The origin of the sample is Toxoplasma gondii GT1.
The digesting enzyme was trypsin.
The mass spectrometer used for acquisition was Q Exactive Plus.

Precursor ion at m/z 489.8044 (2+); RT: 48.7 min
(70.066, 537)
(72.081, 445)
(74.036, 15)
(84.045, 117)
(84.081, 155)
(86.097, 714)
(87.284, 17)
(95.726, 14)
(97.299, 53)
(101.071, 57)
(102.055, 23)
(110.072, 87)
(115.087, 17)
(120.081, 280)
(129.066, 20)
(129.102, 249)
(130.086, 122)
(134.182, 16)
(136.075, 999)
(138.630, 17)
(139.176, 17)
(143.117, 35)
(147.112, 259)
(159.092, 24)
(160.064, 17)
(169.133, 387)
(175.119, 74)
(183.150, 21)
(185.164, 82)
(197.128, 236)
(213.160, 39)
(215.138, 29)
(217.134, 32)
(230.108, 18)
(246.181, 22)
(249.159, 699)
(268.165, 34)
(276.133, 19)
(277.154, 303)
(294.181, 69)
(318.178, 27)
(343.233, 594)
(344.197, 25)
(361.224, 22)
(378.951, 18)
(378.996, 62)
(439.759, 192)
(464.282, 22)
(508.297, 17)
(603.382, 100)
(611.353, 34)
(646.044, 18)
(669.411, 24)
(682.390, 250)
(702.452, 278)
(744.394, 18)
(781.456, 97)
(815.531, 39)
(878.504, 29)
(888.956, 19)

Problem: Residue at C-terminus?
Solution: It is lysine (K).

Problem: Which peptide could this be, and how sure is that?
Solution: YLVLFPVK
Assignment confidence: 99%
Lower-ranked matches: n/a

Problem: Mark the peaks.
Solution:
ion	m/z
y1	147.112
y2	246.181
y3	343.233
y5	603.382
y6	702.452
y7	815.531
b2	277.154
y1-H2O	129.102
y1-NH3	130.086
a2	249.159
internal PV-CO	169.133
internal LV-CO	185.164
internal PV	197.128
internal LV	213.160
internal FPV	344.197
immonium P	70.066
immonium V	72.081
immonium K-NH3	84.081
immonium L/I	86.097
immonium F	120.081
immonium Y	136.075

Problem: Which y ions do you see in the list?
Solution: y1, y2, y3, y5, y6 and y7.

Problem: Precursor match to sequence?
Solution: The calculated m/z is 489.8048, so the error is -0.8 ppm.

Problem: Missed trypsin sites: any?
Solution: None were missed.